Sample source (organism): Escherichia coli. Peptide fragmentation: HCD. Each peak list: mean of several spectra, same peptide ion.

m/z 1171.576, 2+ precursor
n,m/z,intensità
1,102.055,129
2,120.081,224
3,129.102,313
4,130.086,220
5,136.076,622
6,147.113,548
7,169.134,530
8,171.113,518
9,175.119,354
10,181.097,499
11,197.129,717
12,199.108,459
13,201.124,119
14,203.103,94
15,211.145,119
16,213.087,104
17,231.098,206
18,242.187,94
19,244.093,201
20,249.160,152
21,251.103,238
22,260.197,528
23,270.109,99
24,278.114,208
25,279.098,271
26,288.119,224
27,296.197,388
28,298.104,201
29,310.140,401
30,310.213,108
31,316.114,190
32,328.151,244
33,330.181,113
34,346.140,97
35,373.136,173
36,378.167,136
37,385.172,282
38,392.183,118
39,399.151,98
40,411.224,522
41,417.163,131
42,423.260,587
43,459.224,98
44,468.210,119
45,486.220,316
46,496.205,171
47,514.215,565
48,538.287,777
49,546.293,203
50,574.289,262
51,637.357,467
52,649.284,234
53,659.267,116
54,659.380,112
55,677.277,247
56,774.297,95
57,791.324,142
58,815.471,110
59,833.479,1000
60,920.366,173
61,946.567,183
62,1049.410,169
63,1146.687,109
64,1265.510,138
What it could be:
- PTEGEYNEEFSLLPVVN[Deamidated]YLK, probability 99%
Calculated mass: 2341.1366 Da | From protein: Phosphoglycerate kinase (pgk, P0A799) | Residues: 63-82 | Stretches of unproven order: P1-T2, S11-L12, P14-V15
Identified fragments:
immonium E: 102.055
immonium F: 120.081
y1-H2O: 129.102
y1-NH3: 130.086
immonium Y: 136.076
y1: 147.113
PV-CO internal: 169.134
a2: 171.113
b2-H2O: 181.097
PV internal: 197.129
b2: 199.108
SL internal: 201.124
TE-CO internal: 203.103
LP internal: 211.145
TE-H2O internal: 213.087
TE internal: 231.098
y2-H2O: 242.187
NE internal: 244.093
N[Deamidated]Y-CO internal: 251.103
y2: 260.197
TEG-H2O internal: 270.109
YN internal: 278.114
N[Deamidated]Y internal: 279.098
TEG internal: 288.119
PVV internal: 296.197
EGE-H2O internal: 298.104
b3-H2O: 310.140
LPV internal: 310.213
EGE internal: 316.114
b3: 328.151
NEE internal: 373.136
VN[Deamidated]Y internal: 378.167
b4: 385.172
N[Deamidated]YL internal: 392.183
PVVN[Deamidated] internal: 411.224
TEGE internal: 417.163
y3: 423.260
a5: 486.220
b5-H2O: 496.205
b5: 514.215
y4: 538.287
PVVN[Deamidated]Y internal: 574.289
y5: 637.357
a6: 649.284
b6-H2O: 659.267
b6: 677.277
b7-NH3: 774.297
b7: 791.324
y7: 833.479
b8: 920.366
y8: 946.567
b9: 1049.410
y10: 1146.687